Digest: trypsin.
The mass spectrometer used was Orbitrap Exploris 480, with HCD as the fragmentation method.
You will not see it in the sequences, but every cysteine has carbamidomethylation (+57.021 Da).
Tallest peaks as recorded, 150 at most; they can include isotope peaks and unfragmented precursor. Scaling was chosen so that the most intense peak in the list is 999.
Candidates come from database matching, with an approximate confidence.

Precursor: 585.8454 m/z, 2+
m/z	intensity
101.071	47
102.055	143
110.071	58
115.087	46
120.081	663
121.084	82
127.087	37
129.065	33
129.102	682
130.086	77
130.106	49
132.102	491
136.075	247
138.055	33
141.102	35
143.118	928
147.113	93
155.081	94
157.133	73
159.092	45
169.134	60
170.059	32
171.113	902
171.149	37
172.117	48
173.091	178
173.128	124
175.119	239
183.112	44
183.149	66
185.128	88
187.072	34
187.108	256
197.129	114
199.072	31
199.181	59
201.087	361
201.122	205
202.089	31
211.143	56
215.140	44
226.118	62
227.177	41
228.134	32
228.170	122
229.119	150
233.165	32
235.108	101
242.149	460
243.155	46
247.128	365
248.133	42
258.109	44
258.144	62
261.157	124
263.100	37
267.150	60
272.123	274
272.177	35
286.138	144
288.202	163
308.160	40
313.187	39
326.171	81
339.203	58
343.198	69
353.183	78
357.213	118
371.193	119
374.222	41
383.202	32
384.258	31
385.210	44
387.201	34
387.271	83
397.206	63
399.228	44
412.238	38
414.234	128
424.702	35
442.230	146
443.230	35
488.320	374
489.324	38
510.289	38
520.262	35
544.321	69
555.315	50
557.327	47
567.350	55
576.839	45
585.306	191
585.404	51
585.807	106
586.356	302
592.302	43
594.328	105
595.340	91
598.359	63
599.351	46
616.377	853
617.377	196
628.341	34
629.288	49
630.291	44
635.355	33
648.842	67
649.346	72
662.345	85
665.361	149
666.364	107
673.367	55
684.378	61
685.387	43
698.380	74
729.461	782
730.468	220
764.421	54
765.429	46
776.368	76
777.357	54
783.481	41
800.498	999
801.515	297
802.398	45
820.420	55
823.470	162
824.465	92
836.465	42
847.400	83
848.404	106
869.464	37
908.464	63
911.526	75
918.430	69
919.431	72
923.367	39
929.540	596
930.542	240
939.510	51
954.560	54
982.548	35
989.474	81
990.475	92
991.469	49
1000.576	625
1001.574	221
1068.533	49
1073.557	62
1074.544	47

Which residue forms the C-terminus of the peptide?
That is arginine (R).

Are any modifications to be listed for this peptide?
No.

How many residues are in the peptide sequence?
11 residues in total.

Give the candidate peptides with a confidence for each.
GLAEAIQTVLR, 99%

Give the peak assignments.
101.07  Imm-Q
102.06  Imm-E
143.12  a(2)
157.13  internal-LA-CO
171.11  b(2)
172.12  b(2) 13C
173.09  internal-AE-CO
173.13  internal-TV-CO
175.12  y(1)
183.11  internal-TV-H2O
185.13  internal-LA
201.09  internal-AE
201.12  internal-TV
202.09  internal-AE 13C
242.15  b(3)
243.16  b(3) 13C
272.12  internal-AEA
288.20  y(2)
313.19  internal-AIQ
343.20  a(4)
353.18  b(4)-H2O
371.19  b(4)
385.21  internal-LAEA
387.27  y(3)
414.23  a(5)
442.23  b(5)
443.23  b(5) 13C
488.32  y(4)
489.32  y(4) 13C
555.32  b(6)
576.84  prec-H2O^2
599.35  y(5)-NH3
616.38  y(5)
617.38  y(5) 13C
665.36  b(7)-H2O
666.36  b(7)-H2O 13C
729.46  y(6)
730.47  y(6) 13C
800.50  y(7)
911.53  y(8)-H2O
929.54  y(8)
930.54  y(8) 13C
1000.58  y(9)
1001.57  y(9) 13C

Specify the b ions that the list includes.
b2, b3, b4, b5 and b6.

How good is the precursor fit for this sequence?
The calculated m/z comes out at 585.8457, for an error of -0.5 ppm.